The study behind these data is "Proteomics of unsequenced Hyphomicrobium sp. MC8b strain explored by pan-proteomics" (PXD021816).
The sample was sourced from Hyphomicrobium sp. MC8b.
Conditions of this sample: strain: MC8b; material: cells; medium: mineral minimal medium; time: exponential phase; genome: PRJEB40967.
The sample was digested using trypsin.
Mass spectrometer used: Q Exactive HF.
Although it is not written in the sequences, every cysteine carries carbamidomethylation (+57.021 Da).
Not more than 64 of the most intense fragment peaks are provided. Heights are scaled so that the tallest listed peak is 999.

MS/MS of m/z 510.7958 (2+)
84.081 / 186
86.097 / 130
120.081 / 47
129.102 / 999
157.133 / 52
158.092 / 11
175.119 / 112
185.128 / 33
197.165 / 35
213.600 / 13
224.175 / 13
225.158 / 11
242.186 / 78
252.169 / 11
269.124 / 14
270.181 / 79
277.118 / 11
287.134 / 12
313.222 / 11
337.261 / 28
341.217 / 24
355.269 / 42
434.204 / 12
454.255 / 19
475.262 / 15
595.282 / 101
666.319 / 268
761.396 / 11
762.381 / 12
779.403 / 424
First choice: LKLAGSFER, very high
PTMs: none
Formula: C46H77N13O13
Error: +0.7 ppm
Backbone bonds with an ion: 5 of 8
Source protein: Outer membrane protein assembly factor BamA (bamA, A0A1I7NFZ1)
Explained peaks: 84.08 (Imm-K-NH3), 86.10 (Imm-L/I), 120.08 (Imm-F), 157.13 (LA-CO internal), 158.09 (y1-NH3), 175.12 (y1), 185.13 (LA internal), 224.18 (b2-H2O), 225.16 (b2-NH3), 242.19 (b2), 277.12 (FE internal), 287.13 (y2-NH3), 313.22 (KLA internal), 337.26 (b3-H2O), 355.27 (b3), 434.20 (y3-NH3), 454.26 (y8²⁺), 595.28 (y5), 666.32 (y6), 761.40 (y7-H2O), 762.38 (y7-NH3), 779.40 (y7)